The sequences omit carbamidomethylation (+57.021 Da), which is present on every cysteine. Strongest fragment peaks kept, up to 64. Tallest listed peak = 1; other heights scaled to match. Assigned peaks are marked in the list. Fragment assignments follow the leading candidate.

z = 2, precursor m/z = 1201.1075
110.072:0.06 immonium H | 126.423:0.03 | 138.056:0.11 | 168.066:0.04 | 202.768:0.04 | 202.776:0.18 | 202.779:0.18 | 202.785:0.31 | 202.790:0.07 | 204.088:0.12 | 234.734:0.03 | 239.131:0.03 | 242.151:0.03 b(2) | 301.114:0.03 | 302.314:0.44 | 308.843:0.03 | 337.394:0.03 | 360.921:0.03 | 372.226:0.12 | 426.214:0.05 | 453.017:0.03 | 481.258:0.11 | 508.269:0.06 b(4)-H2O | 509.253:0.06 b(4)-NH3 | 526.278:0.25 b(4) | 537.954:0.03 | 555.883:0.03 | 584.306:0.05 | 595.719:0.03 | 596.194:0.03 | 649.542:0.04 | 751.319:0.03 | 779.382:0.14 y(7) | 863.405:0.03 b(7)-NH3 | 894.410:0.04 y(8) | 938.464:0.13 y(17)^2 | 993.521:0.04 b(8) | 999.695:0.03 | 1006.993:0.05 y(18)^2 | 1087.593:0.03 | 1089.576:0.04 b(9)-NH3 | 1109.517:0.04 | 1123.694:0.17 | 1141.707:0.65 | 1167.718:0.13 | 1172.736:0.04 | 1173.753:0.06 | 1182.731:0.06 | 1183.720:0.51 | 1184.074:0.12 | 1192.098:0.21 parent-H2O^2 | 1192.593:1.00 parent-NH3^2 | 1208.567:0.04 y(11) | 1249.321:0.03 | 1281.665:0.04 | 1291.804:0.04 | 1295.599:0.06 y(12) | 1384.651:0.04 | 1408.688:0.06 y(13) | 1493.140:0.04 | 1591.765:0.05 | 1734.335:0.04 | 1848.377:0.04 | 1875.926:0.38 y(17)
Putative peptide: QLFHPEQLISGKEDAANNYAR
Match probability: 90%
Other candidates: none in contention
Modified residues: none
Molecular formula: C105H161N31O34
Calculated monoisotopic mass: 2400.1822 Da
Share of listed intensity explained: 38%
Bonds covered: 8 of 20
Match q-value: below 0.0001
Neutral mass: 2400.200 Da

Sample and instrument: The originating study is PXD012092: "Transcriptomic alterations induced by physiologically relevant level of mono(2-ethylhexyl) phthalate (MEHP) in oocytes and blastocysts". Sample species: Bos taurus. Sample conditions: material: in vitro matured oocytes (pool of 200). Protease used: trypsin. Recorded on Q Exactive.